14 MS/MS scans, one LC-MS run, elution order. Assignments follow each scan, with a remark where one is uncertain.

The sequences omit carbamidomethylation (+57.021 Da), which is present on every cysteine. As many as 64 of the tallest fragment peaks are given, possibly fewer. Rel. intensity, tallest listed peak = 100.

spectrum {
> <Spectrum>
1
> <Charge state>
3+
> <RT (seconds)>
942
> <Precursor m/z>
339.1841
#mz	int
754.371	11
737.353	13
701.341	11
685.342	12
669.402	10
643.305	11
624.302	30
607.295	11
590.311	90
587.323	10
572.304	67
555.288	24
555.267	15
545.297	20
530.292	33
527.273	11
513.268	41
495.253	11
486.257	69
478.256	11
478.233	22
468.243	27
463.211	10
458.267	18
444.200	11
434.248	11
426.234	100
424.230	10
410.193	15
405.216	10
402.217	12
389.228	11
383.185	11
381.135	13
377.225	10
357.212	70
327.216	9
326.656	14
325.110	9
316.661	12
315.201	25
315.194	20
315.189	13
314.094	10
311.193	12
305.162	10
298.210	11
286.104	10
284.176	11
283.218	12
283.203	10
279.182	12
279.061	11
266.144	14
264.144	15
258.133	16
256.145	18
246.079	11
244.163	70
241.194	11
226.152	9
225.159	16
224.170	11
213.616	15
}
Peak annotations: [(244.163, "y2 +PK"), (315.201, "y3 +A"), (530.292, "y5 +SQ"), (357.212, "b3 +KLN[Deamidated]"), (486.257, "b4 +E"), (701.341, "b6 +SQ"), (226.152, "y2-H2O"), (426.234, "y4-NH3"), (213.616, "y4-NH3^2"), (513.268, "y5-NH3"), (225.159, "b2-NH3"), (468.243, "b4-H2O"), (555.267, "b5-H2O"), (754.371, "b7-H2O")]
Suggested sequence: KLN[Deamidated]ESQAPK
Chance of being right: 0.90
Next best: nothing close
Chemical formula: C43H74N12O16
Backbone bonds with an ion: 4 of 8
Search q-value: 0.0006
Neutral mass: 1014.530 Da
Order not fixed by the main ion series: K1-N3, S5-Q6, P8-K9

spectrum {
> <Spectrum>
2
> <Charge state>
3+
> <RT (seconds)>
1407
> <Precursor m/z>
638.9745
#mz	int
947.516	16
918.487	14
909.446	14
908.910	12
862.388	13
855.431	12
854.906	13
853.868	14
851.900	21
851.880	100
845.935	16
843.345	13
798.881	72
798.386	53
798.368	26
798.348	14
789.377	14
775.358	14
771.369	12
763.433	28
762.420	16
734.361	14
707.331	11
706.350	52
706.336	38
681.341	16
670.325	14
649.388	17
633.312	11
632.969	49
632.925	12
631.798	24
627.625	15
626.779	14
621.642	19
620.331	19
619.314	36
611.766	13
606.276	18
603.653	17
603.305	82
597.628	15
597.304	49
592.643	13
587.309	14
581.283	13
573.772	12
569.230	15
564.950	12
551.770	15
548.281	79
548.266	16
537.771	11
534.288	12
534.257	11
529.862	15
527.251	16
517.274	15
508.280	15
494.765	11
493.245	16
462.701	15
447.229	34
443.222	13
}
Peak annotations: [(447.229, "y4"), (548.281, "y5 +T"), (619.314, "y6 +A"), (706.350, "y7 +S"), (851.880, "y17^2"), (762.420, "b8"), (862.388, "b18-NH3^2"), (632.969, "parent-H2O^3")]
Suggested sequence: VLGQLHGGP[Oxidation]SSCSATGTNR
Chance of being right: 0.35
Next best: nothing close
Neutral mass: 1913.902 Da

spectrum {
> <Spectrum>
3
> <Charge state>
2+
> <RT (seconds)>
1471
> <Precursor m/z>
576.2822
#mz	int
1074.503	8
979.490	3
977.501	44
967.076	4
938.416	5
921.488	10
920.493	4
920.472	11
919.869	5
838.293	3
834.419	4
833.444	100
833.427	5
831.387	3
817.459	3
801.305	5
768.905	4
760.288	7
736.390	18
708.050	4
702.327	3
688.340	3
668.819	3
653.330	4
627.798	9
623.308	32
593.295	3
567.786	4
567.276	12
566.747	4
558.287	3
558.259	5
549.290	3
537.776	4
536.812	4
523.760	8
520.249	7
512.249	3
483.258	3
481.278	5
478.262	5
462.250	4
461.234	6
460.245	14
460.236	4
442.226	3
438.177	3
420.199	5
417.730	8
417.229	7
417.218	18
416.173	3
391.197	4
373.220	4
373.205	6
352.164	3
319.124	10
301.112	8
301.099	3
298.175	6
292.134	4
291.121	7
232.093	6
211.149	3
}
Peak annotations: no assignments
Suggested sequence: no peptide assigned
Neutral mass: 1150.550 Da

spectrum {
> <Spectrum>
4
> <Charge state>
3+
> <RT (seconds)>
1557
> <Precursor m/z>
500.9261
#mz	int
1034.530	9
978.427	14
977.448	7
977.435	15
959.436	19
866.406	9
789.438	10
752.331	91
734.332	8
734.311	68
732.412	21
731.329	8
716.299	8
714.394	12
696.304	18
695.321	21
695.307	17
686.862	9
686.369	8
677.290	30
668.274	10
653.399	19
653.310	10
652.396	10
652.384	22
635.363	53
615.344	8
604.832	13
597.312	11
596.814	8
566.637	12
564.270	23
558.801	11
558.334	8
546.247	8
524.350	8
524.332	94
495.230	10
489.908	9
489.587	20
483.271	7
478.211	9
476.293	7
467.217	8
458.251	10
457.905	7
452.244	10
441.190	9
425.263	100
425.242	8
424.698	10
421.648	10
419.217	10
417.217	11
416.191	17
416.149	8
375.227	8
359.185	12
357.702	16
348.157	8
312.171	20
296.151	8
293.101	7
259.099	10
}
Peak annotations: [(425.263, "y3 +IHR"), (524.332, "y4 +V"), (652.384, "y5 +Q"), (375.227, "y6^2 +P"), (604.832, "y10^2"), (686.369, "y11^2 +Y"), (564.270, "b4"), (695.307, "b5 +M"), (348.157, "b5^2"), (752.331, "b6 +G"), (977.435, "b8 +PQ"), (635.363, "y5-NH3"), (732.412, "y6-NH3"), (789.438, "y7-NH3"), (417.217, "b3-H2O"), (546.247, "b4-H2O"), (677.290, "b5-H2O"), (734.311, "b6-H2O"), (416.191, "b7-H2O^2"), (959.436, "b8-H2O")]
Suggested sequence: EYK[Methyl]EMGPQVIHR
Chance of being right: 0.75
Next best: EYKE[Methyl]MGPQVIHR, probability 0.15
Neutral mass: 1499.756 Da

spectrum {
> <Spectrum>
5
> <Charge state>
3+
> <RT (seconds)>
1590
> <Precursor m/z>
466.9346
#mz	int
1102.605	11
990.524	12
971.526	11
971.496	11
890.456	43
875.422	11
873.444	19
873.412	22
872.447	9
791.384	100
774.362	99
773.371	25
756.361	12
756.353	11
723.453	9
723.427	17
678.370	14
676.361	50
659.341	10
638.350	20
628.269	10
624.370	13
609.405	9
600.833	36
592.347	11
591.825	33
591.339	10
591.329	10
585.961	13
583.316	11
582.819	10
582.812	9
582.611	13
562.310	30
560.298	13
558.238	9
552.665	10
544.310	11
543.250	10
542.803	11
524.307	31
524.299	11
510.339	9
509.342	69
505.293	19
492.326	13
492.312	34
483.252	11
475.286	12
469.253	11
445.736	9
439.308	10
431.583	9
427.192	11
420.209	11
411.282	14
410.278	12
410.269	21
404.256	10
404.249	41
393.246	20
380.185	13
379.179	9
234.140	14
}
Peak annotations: [(404.249, "y4"), (505.293, "y5 +T"), (562.310, "y6 +G"), (676.361, "y7 +N"), (791.384, "y8 +D"), (890.456, "y9 +V"), (445.736, "y9^2"), (1102.605, "y11 +LV"), (410.278, "b4"), (509.342, "b5 +V"), (544.310, "y6-H2O"), (659.341, "y7-NH3"), (773.371, "y8-H2O"), (774.362, "y8-NH3"), (872.447, "y9-H2O"), (971.526, "y10-H2O"), (542.803, "y11-H2O^2"), (591.329, "y12-H2O^2"), (591.825, "y12-NH3^2"), (393.246, "b4-NH3"), (492.312, "b5-NH3"), (524.307, "int PLVVD"), (638.350, "int PLVVDN")]
Suggested sequence: AKPLVVDNGTGISK
Chance of being right: 0.99
Next best: nothing close
Chemical formula: C61H107N17O20
Backbone bonds with an ion: 8 of 13
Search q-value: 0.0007
Neutral mass: 1397.782 Da
Order not fixed by the main ion series: A1-P3, G11-K14

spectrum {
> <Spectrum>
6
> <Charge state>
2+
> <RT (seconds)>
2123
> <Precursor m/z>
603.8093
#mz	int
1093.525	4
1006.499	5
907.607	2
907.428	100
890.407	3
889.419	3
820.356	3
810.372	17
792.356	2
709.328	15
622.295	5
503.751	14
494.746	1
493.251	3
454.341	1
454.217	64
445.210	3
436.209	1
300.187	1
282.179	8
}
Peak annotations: [(493.251, "y3 +W[Trp->Kynurenin]QR"), (622.295, "y4 +E"), (709.328, "y5 +S"), (810.372, "y6 +T"), (907.428, "y7 +P"), (454.217, "y7^2"), (1006.499, "y8 +V"), (503.751, "y8^2"), (1093.525, "y9 +S"), (300.187, "b3 +LSV"), (792.356, "y6-H2O"), (889.419, "y7-H2O"), (890.407, "y7-NH3"), (445.210, "y7-H2O^2"), (494.746, "y8-H2O^2"), (282.179, "b3-H2O")]
Suggested sequence: LSVPTSEW[Trp->Kynurenin]QR
Chance of being right: 0.85
Next best: nothing close
Chemical formula: C52H83N15O18
Backbone bonds with an ion: 7 of 9
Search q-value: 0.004
Neutral mass: 1205.604 Da
Order not fixed by the main ion series: W8-R10

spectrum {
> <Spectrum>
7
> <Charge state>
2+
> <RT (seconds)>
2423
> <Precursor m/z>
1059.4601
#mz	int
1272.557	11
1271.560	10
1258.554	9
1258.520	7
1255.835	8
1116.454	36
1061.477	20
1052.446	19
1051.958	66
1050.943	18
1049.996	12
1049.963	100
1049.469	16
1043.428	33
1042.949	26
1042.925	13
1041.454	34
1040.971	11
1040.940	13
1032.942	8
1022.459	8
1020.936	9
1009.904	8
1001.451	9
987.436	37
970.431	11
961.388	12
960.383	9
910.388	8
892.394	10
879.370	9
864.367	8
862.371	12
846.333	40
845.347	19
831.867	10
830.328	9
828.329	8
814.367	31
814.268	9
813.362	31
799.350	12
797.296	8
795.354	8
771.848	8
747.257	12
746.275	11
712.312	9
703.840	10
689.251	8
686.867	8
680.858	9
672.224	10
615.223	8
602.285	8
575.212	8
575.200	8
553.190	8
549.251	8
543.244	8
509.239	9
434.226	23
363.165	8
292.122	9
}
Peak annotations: [(434.226, "y4"), (549.251, "y5 +D"), (712.312, "y6 +Y"), (799.350, "y7 +S"), (363.165, "b3 +QYA"), (862.371, "b8"), (575.212, "b5-NH3"), (689.251, "b6-NH3"), (746.275, "b7-NH3"), (845.347, "b8-NH3"), (960.383, "b9-NH3"), (1116.454, "b11-NH3"), (1050.943, "parent-NH3^2")]
Suggested sequence: QYANDNGVDGVWSYDDATK
Chance of being right: 0.40
Next best: nothing close
Neutral mass: 2116.906 Da

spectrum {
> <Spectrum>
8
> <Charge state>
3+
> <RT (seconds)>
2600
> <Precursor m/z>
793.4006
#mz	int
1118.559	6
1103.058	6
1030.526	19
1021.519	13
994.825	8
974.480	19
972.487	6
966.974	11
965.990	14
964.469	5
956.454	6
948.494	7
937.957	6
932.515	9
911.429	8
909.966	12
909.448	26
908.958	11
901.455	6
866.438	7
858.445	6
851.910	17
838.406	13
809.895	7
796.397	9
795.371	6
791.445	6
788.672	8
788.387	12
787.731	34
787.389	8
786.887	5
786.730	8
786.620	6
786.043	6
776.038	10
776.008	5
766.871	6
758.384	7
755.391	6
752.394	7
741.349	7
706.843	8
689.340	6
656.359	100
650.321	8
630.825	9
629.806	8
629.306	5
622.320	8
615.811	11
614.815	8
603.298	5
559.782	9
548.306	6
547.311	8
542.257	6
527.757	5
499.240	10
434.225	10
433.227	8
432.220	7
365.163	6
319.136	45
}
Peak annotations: [(434.225, "y4"), (547.311, "y5 +L"), (948.494, "y9"), (630.825, "y12^2 +PSQ"), (866.438, "y16^2"), (909.966, "y17^2 +S"), (1030.526, "y19^2 +IQ"), (319.136, "b3 +NGF"), (432.220, "b4 +I"), (1118.559, "b10"), (559.782, "b10^2"), (809.895, "b15^2"), (622.320, "y12-NH3^2"), (901.455, "y17-NH3^2"), (1021.519, "y19-H2O^2"), (629.306, "b6-H2O"), (706.843, "b13-H2O^2"), (964.469, "b18-NH3^2"), (787.389, "parent-H2O^3"), (787.731, "parent-NH3^3")]
Suggested sequence: NGFIQSLKDDPSQSTNVLSEAK
Chance of being right: 0.40
Next best: nothing close
Neutral mass: 2377.180 Da

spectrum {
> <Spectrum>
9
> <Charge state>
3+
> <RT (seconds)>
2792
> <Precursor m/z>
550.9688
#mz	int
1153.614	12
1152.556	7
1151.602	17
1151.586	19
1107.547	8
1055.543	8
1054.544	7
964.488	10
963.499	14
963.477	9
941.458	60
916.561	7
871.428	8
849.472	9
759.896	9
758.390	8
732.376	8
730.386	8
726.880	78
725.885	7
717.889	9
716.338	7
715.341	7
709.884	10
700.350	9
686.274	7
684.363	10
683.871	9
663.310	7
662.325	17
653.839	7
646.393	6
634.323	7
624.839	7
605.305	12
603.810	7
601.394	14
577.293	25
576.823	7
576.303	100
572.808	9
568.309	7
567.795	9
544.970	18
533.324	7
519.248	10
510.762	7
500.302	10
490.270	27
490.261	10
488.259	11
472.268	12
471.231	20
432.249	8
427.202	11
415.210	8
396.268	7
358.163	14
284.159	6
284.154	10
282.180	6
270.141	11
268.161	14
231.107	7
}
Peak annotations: [(941.458, "y7"), (471.231, "y7^2"), (1054.544, "y8 +I"), (1151.602, "y9 +P"), (576.303, "y9^2"), (726.880, "y12^2 +STL"), (500.302, "b5"), (700.350, "y5-NH3"), (567.795, "y9-NH3^2"), (717.889, "y12-H2O^2"), (268.161, "b3-H2O"), (730.386, "b13-NH3^2"), (544.970, "parent-H2O^3"), (1055.543, "y8 M+1")]
Suggested sequence: VVSTLPISHQDWLR
Chance of being right: 0.40
Next best: nothing close
Neutral mass: 1649.885 Da

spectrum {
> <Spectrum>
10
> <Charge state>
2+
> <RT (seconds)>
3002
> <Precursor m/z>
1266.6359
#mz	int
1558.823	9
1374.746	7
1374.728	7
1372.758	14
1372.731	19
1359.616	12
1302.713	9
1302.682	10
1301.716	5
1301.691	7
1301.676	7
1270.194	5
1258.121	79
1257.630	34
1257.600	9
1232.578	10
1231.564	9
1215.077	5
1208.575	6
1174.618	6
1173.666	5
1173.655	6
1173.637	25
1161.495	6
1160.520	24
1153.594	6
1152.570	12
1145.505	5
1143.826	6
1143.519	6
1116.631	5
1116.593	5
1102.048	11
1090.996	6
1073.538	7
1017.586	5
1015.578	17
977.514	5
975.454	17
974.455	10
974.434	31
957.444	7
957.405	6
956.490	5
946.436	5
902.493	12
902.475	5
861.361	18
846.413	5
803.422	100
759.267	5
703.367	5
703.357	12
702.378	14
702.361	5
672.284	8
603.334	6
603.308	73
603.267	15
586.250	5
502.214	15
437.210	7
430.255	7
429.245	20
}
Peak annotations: no assignments
Suggested sequence: no confident match
Neutral mass: 2531.257 Da

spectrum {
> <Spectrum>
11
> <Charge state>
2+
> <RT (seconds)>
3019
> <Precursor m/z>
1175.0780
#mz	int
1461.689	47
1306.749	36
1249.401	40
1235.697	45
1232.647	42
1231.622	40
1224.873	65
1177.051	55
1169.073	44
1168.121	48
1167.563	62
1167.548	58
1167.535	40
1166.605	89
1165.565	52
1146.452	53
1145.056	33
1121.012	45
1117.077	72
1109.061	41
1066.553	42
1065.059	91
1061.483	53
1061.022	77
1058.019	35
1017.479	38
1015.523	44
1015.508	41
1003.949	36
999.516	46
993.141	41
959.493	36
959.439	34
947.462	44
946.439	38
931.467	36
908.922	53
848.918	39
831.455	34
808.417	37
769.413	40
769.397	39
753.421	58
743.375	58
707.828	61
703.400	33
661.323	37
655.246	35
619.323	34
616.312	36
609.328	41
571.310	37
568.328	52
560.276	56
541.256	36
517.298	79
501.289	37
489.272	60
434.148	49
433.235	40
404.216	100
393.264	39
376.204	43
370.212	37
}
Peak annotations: [(404.216, "y4"), (517.298, "y5 +L"), (831.455, "y8 +TNV"), (1231.622, "y12"), (616.312, "y12^2"), (1461.689, "y14 +DD"), (560.276, "b5"), (1109.061, "y21-H2O^2"), (743.375, "b7-NH3"), (707.828, "b13-NH3^2")]
Suggested sequence: NGFIQSLKDDPSQ[Deamidated]STNVLGEAK
Chance of being right: 0.30
Next best: nothing close
Neutral mass: 2348.141 Da

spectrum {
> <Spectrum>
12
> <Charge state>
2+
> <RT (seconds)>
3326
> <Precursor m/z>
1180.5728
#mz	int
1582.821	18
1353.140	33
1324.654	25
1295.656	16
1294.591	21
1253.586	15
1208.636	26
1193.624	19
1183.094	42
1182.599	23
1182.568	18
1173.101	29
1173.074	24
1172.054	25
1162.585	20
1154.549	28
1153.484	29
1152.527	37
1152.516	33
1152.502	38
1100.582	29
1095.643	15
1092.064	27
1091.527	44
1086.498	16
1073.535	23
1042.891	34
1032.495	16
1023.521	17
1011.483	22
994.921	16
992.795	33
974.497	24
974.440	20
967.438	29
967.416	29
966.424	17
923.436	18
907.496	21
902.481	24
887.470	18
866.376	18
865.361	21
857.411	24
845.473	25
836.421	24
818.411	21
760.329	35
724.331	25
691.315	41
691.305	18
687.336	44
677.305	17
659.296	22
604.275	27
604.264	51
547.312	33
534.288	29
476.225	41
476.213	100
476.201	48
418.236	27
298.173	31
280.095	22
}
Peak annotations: [(280.095, "y2 +TC"), (476.213, "y4 +PV"), (604.275, "y5 +Q"), (691.305, "y6 +S"), (865.361, "y8 +SS"), (966.424, "y9 +T"), (1152.516, "y11 +SV"), (836.421, "b8"), (923.436, "b9 +S"), (1208.636, "b12 +SVV"), (1295.656, "b13 +S"), (1582.821, "b16 +VTS"), (760.329, "y7-H2O"), (818.411, "b8-H2O"), (1091.527, "b11-H2O"), (1172.054, "parent-NH3^2"), (298.173, "int PVT")]
Suggested sequence: QSSGLYSLSSVVSVTSSSQPVTC
Chance of being right: 0.98
Next best: nothing close
Chemical formula: C98H162N26O39S
Backbone bonds with an ion: 11 of 22
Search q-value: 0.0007
Neutral mass: 2359.131 Da
Order not fixed by the main ion series: Q1-L8, S10-V12, P20-V21, T22-C23

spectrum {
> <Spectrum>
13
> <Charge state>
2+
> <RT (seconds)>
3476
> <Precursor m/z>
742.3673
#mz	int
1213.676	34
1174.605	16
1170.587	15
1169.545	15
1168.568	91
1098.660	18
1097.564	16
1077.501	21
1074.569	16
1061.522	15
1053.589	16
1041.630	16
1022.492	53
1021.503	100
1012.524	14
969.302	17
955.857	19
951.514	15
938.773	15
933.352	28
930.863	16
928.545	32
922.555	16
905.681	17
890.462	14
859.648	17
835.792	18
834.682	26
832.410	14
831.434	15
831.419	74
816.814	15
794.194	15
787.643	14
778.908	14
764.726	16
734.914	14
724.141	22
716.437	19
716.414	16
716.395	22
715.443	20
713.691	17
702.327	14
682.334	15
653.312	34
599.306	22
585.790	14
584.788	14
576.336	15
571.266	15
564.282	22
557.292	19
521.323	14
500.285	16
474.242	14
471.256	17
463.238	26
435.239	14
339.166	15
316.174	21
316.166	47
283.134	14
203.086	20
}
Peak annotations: [(716.395, "y6"), (831.419, "y7 +D"), (1021.503, "y8 +W[Trp->Kynurenin]"), (1168.568, "y9 +F"), (584.788, "y9^2"), (203.086, "b2 +MA"), (316.166, "b3 +L"), (463.238, "b4 +F"), (653.312, "b5 +W[Trp->Kynurenin]"), (471.256, "y4-NH3")]
Suggested sequence: MALFW[Trp->Kynurenin]DLDQVNK
Chance of being right: 0.40
Next best: nothing close
Neutral mass: 1482.720 Da

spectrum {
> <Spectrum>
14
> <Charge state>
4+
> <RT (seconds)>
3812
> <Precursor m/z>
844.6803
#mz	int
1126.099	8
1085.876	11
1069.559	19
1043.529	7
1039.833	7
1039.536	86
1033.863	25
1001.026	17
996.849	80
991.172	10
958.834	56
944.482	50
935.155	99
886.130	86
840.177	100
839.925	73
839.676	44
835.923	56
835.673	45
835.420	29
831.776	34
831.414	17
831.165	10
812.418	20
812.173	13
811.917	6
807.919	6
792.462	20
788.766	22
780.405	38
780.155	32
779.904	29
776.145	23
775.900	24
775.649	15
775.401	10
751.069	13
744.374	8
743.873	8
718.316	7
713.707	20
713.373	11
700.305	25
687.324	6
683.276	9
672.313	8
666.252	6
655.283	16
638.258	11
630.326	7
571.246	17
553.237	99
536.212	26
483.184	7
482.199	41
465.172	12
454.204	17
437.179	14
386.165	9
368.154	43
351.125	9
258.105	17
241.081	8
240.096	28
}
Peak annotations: [(792.462, "y7"), (775.401, "y13^2"), (780.405, "y26^4"), (812.418, "y27^4 +Q"), (258.105, "b2 +EQ"), (386.165, "b3 +Q"), (571.246, "b5 +NA"), (718.316, "b6 +F"), (687.324, "b11^2"), (743.873, "b12^2 +L"), (240.096, "b2-H2O"), (241.081, "b2-NH3"), (368.154, "b3-H2O"), (482.199, "b4-H2O"), (483.184, "b4-NH3"), (553.237, "b5-H2O"), (700.305, "b6-H2O"), (840.177, "parent-H2O^4"), (744.374, "b12^2 M+1")]
Suggested sequence: EQQNAFYEILHLP[Oxidation]NLTEEQRNGFIQSLK
Chance of being right: 0.25
Next best: EQQNAFYEILH[Oxidation]LPNLTEEQRNGFIQSLK, probability 0.10
Neutral mass: 3374.692 Da

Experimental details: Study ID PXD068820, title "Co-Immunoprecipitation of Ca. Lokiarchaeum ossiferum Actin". Sample origin: Candidatus Lokiarchaeum ossiferum. Conditions of this sample: material: formaldehyde-crosslinked cell lysate; treatment: anti-Lokiactin antibody pull-down; extract: immunoprecipitation, on-bead digest. Proteins were cut into peptides with trypsin. The data come from timsTOF HT.